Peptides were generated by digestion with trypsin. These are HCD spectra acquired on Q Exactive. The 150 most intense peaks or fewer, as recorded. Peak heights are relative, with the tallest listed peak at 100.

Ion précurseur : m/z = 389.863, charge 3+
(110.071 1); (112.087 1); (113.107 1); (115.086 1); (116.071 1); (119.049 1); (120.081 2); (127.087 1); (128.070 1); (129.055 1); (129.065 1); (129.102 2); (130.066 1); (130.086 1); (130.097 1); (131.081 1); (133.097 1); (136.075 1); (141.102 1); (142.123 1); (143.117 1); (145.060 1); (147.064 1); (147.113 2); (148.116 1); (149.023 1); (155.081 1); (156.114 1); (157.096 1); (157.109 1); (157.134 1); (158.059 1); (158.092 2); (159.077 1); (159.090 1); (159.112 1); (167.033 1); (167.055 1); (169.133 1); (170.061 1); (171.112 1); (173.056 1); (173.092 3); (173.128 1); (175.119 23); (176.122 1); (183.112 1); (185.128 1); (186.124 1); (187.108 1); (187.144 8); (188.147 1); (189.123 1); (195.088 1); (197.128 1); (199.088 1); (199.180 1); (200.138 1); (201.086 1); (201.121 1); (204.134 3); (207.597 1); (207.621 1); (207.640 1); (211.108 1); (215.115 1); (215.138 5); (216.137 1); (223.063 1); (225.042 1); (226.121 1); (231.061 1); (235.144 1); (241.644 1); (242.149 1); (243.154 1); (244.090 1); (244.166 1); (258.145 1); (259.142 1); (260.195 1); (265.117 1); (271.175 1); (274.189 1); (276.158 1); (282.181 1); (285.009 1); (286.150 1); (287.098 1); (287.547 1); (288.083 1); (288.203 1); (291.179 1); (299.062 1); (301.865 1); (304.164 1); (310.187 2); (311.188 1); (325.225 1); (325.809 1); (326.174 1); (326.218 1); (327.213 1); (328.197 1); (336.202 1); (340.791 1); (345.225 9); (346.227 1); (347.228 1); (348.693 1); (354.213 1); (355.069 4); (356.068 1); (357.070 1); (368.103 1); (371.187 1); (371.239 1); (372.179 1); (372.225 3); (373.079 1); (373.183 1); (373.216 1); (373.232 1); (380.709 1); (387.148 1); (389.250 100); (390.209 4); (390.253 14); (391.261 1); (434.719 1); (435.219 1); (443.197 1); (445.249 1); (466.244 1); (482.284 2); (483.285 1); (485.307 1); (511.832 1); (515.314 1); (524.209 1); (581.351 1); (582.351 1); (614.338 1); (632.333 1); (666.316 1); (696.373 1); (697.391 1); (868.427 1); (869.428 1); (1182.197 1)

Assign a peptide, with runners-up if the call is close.
1. AEVGDDVHGLR: 99%

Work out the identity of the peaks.
175.119	y1+
345.225	y3+
173.092	a2+
158.092	y1-NH3+
129.102	int. VG-CO
482.284	y4+
201.086	b2+
110.071	immonium H
346.227	y3+ M+1
241.644	y4++
176.122	y1+ M+1
112.087	immonium R-NH3
868.427	y8+
271.175	y2-NH3+
288.203	y2+
143.117	int. GL-CO
581.351	y5+
288.083	int. GDD
434.719	y8++
171.112	int. GL
328.197	y3-NH3+
483.285	y4+ M+1
696.373	y6+
869.428	y8+ M+1
291.179	y5++
242.149	y4++ M+1
347.228	y3+ M+2
435.219	y8++ M+1
157.109	y1-H2O+
157.096	int. VG
327.213	y3-H2O+
173.056	int. GD
348.693	y6++
387.148	int. VGDD
231.061	int. DD
145.060	int. GD-CO
582.351	y5+ M+1
195.088	int. HG